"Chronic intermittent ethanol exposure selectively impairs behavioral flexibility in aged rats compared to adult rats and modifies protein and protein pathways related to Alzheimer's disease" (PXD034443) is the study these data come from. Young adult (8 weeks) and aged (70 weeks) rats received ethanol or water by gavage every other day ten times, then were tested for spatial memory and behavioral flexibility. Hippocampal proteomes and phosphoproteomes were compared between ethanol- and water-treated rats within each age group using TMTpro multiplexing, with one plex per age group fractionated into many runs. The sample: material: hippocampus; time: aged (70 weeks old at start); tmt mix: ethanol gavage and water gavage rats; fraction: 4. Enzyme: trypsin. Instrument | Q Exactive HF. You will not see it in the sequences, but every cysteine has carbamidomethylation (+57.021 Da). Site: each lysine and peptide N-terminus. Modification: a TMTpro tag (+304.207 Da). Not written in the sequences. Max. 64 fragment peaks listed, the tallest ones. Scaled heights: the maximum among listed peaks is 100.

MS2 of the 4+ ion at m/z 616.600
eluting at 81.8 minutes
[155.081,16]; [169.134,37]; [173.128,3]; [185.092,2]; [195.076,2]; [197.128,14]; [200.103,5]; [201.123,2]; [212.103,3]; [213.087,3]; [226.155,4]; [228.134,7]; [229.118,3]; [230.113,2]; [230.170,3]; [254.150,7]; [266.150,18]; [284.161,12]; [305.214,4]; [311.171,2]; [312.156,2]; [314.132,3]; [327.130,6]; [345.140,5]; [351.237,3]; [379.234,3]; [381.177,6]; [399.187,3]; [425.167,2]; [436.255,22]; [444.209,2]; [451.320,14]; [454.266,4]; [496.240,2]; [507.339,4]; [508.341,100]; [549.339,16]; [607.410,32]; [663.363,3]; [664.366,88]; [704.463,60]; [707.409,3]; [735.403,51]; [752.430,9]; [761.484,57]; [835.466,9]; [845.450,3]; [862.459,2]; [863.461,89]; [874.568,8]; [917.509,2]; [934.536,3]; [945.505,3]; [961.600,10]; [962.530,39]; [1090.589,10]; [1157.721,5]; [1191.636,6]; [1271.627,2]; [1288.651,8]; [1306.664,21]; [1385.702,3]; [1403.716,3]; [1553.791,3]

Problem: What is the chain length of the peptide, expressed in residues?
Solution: Length: 18 residues.

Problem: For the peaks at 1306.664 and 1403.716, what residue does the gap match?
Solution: A gap of 97.052 fits proline (P), residue mass 97.053.

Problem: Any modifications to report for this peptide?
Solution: No modification to report.

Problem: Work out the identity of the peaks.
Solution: 451.32 y1 +K, 508.34 y2 +G, 607.41 y3 +V, 704.46 y4 +P, 761.48 y5 +G, 874.57 y6 +I, 961.60 y7 +S, 1157.72 y9 +PV, 436.26 b1 +M, 549.34 b2 +L, 664.37 b3 +D, 735.40 b4 +A, 863.46 b5 +Q, 962.53 b6 +V, 1090.59 b7 +Q, 1191.64 b8 +T, 1306.66 b9 +D, 1403.72 b10 +P, 845.45 b5-H2O, 945.51 b6-NH3, 1288.65 b9-H2O, 1385.70 b10-H2O, 707.41 a4, 835.47 a5, 934.54 a6, 155.08 GP internal, 169.13 PV-CO internal, 173.13 SI-CO internal, 185.09 DP-CO internal, 197.13 PV internal, 200.10 AQ internal, 201.12 SI internal, 212.10 QT-H2O internal, 213.09 DP internal, 228.13 QV internal, 229.12 LD internal, 230.11 QT internal, 254.15 GPV internal, 266.15 PVS-H2O internal, 284.16 PVS internal, 311.17 GPVG internal, 312.16 DPV internal, 327.13 QTD-H2O internal, 345.14 QTD internal, 399.19 DPVS internal, 444.21 VQTD internal, 454.27 PVSIG internal, 305.21 intact tag

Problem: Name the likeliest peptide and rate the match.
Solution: {"MLDAQVQTDPVSIGPVGK": "99%"}

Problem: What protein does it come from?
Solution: Breast carcinoma-amplified sequence 1 homolog (Bcas1, Q3ZB98), residues 570 to 587.

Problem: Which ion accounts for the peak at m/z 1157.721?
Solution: The ion observed at m/z 1157.721 is y9. It represents the last 9 residues (PVSIGPVGK), charge 1+.